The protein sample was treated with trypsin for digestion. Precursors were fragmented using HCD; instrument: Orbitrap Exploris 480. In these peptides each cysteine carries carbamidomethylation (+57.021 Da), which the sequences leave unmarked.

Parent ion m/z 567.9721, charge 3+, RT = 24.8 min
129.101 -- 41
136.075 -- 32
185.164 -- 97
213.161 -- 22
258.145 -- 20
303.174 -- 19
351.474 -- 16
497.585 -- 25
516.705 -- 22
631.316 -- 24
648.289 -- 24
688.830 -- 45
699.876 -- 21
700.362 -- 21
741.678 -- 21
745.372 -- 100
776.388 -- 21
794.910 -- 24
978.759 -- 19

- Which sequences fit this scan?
  LVLDKDLEKSEEQR [confident]

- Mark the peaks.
  - 303.174: y2
- 648.289: y5
- 776.388: y6
- 631.316: y10^2
- 688.830: y11^2
- 745.372: y12^2
- 794.910: y13^2
- 213.161: b2
- 700.362: b12^2
- 185.164: a2

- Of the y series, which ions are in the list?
  y2, y5, y6, y10, y11, y12 and y13.

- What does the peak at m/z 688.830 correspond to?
  The signal at m/z 688.830 corresponds to y11^2, namely the last 11 residues (DKDLEKSEEQR), charge 2+.

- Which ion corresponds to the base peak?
  Ion y12^2 is the peak at m/z 745.372: the last 12 residues (LDKDLEKSEEQR), charge 2+.